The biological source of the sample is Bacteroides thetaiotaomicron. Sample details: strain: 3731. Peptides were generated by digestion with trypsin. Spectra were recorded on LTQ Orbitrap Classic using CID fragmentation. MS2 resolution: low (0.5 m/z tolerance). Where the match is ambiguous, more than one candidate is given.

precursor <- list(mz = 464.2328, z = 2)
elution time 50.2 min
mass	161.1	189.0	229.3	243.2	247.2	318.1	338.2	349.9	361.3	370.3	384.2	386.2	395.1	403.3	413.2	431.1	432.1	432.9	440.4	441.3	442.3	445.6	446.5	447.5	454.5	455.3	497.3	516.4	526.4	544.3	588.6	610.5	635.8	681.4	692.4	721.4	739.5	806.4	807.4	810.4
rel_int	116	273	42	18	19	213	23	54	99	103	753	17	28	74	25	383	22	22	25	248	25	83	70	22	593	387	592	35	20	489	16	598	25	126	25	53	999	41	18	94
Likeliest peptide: GMELIHEV, probability 0.99
Modifications: none | Chemical formula: C40H66N10O13S | Theoretical neutral mass: 926.4532 Da | Error: -2.3 ppm | Explained intensity: 75% | Bonds covered: 6 of 7 | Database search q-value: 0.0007 | Order not shown by the fragments: G1-M2
Ions assigned: 161.1 a(2), 189.0 b(2), 229.3 y(2)-H2O, 247.2 y(2), 318.1 b(3), 361.3 y(6)-H2O++, 370.3 y(6)++, 384.2 y(3), 403.3 a(4), 413.2 b(4)-H2O, 431.1 b(4), 432.1 b(4) 13C, 497.3 y(4), 516.4 a(5), 526.4 b(5)-H2O, 544.3 b(5), 610.5 y(5), 681.4 b(6), 721.4 y(6)-H2O, 739.5 y(6), 810.4 b(7)